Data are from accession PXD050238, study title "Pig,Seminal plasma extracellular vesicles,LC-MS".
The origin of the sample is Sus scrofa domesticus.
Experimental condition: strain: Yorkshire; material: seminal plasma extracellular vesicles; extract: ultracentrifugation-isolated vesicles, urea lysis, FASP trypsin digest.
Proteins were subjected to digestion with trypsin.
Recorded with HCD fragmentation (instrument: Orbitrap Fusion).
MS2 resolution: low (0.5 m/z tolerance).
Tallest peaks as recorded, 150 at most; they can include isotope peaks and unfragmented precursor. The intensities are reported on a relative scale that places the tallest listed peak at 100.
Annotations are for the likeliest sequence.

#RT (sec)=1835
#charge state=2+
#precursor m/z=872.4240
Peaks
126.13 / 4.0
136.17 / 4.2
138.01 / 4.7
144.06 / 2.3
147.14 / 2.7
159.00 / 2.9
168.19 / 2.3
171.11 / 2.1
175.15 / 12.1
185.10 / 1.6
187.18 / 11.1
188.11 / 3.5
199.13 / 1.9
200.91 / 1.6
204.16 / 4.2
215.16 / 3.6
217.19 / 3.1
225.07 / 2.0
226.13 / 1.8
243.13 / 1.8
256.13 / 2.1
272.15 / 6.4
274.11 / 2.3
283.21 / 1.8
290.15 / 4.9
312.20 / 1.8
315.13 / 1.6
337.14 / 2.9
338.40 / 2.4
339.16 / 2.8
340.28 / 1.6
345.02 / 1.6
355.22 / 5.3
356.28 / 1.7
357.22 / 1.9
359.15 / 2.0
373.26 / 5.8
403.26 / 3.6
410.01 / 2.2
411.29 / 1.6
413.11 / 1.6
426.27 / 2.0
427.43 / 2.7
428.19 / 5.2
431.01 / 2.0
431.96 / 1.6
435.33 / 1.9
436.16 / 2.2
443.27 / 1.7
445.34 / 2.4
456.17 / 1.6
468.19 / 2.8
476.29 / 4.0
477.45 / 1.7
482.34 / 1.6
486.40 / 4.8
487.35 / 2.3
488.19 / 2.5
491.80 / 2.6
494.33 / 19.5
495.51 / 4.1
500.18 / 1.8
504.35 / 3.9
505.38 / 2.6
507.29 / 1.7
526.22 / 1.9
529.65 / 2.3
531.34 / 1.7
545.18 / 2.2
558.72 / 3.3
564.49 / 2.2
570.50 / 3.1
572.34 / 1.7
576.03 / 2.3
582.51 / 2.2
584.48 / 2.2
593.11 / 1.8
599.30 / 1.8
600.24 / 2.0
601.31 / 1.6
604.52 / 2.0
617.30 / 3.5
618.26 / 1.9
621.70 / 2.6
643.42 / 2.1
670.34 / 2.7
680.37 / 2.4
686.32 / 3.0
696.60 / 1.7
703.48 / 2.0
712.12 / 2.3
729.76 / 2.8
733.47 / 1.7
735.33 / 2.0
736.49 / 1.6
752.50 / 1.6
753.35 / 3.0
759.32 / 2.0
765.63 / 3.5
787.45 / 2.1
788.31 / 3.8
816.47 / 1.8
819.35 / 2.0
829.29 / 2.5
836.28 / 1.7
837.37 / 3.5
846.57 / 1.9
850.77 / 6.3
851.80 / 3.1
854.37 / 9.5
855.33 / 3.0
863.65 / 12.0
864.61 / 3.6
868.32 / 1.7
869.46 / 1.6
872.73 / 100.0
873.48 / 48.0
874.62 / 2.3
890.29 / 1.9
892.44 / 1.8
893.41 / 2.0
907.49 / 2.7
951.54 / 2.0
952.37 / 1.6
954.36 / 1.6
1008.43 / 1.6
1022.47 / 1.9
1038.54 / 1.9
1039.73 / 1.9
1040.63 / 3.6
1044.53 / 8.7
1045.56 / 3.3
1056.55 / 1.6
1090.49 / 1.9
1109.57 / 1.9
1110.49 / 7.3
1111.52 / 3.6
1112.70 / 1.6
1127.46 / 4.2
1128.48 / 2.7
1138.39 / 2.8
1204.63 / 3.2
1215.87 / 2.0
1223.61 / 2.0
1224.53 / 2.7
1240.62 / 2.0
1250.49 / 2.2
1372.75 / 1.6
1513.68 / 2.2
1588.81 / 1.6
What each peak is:
  494.33 y3
  175.15 y1
  863.65 parent-H2O²⁺
  187.18 a2
  854.37 y7
  1110.49 y10-NH3
  272.15 b3
  373.26 b4
  355.22 b4-H2O
  1127.46 y10
  136.17 imm(Y)
  495.51 y3 isotope
  504.35 b5
  215.16 b2
  1111.52 y10-NH3 isotope
  617.30 b6
  837.37 y7-NH3
  855.33 y7 isotope
  753.35 y6
  670.34 b7-H2O
  1128.48 y10 isotope
  1250.49 b13
  735.33 y6-H2O
  1223.61 y11-NH3
  1240.62 y11
  1109.57 y10-H2O
  1038.54 y9-H2O
  599.30 b6-H2O
  356.28 b4-H2O isotope
  1056.55 y9
Candidate sequences:
1) TLGTMIASDTSGDYRR (confidence 99%)
PTMs: none | Calculated monoisotopic mass: 1742.8257 Da | Error: +4.4 ppm | Explained intensity: 25% | Bonds covered: 10 of 15 | Order not fixed by the main ion series: T1-L2, S8-D9, S11-D13, Y14-R15